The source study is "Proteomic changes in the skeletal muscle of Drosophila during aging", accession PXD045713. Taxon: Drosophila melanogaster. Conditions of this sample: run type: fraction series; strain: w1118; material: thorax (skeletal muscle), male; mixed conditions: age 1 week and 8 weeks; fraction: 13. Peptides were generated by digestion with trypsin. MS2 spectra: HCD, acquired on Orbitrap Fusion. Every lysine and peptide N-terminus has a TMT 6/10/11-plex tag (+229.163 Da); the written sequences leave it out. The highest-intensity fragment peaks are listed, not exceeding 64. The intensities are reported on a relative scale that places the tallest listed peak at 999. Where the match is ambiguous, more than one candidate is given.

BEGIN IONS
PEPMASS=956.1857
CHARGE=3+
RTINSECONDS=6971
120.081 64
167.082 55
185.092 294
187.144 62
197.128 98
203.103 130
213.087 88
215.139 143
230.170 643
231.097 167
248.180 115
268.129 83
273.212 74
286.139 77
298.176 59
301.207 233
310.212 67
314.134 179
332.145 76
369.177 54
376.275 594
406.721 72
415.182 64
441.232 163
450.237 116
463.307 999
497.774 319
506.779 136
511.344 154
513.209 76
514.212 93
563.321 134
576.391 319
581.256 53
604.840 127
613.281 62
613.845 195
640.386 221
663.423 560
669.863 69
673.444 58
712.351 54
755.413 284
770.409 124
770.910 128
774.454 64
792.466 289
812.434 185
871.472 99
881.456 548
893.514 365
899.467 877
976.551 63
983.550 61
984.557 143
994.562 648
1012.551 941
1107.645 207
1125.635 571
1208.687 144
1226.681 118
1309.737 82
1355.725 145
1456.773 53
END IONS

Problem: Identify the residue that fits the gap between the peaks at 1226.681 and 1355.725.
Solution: The distance between the peaks is 129.044, which fits the residue mass of glutamate (E), 129.043.

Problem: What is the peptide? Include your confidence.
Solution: APLEDGSIITETTTTITTESLSK (0.99)

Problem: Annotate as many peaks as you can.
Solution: 185.092 [int TT-H2O] | 187.144 [int IT-CO] | 197.128 [int IT-H2O] | 203.103 [int TT] | 213.087 [int TE-H2O] | 215.139 [int IT] | 230.170 [cleaved tag] | 231.097 [int TE] | 273.212 [a1] | 301.207 [b1] | 314.134 [int TET-H2O] | 332.145 [int TET] | 376.275 [y1] | 415.182 [int LEDG] | 463.307 [y2] | 511.344 [b3] | 576.391 [y3] | 640.386 [b4] | 663.423 [y4] | 755.413 [b5] | 774.454 [y5-H2O] | 792.466 [y5] | 812.434 [b6] | 871.472 [y14²⁺] | 881.456 [b7-H2O] | 893.514 [y6] | 899.467 [b7] | 976.551 [y7-H2O] | 984.557 [y16²⁺] | 994.562 [y7] | 1012.551 [b8] | 1107.645 [y8] | 1125.635 [b9] | 1208.687 [y9] | 1226.681 [b10] | 1309.737 [y10] | 1355.725 [b11] | 1456.773 [b12]

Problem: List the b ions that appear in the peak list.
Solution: b1, b3, b4, b5, b6, b7, b8, b9, b10, b11 and b12.

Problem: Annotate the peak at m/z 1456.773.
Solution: The peak at m/z 1456.773 is assigned to b12, which represents the first 12 residues (APLEDGSIITET), charge 1+.

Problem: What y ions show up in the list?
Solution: y1, y2, y3, y4, y5, y6, y7, y8, y9, y10, y14 and y16.

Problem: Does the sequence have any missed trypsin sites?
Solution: Count: 0.